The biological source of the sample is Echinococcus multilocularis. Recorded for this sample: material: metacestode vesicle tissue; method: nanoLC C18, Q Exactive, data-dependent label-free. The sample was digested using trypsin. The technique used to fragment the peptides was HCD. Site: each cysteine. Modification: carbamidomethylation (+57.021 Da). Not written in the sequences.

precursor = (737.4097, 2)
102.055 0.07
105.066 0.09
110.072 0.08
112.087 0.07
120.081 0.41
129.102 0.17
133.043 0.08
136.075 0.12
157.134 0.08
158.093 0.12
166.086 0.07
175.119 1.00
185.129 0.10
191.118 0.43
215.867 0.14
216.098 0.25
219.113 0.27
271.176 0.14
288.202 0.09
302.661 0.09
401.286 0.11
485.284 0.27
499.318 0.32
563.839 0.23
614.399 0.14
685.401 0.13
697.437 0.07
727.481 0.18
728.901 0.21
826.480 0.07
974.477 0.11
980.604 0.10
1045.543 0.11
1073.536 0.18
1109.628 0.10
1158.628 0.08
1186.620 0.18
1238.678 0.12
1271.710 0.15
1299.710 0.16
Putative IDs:
1) AFEENRLNVLLR, firm
Elemental formula: C65H108N20O19 | Calculated monoisotopic mass: 1472.8100 Da | Precursor error: -3.5 ppm | Explained intensity: 72% | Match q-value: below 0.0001 | Species: Echinococcus multilocularis | Order taken from the database: A1-F2, N5-R6
Peaks accounted for: 102.055 -> immonium E | 112.087 -> immonium R-NH3 | 120.081 -> immonium F | 158.093 -> y1-NH3+ | 175.119 -> y1+ | 191.118 -> a2+ | 219.113 -> b2+ | 271.176 -> y2-NH3+ | 288.202 -> y2+ | 401.286 -> y3+ | 499.318 -> y8++ | 563.839 -> y9++ | 614.399 -> y5+ | 727.481 -> y6+ | 728.901 -> p-NH3++ | 974.477 -> b8+ | 980.604 -> y8-NH3+ | 1045.543 -> a9+ | 1073.536 -> b9+ | 1158.628 -> a10+ | 1186.620 -> b10+ | 1238.678 -> y10-NH3+ | 1271.710 -> a11+ | 1299.710 -> b11+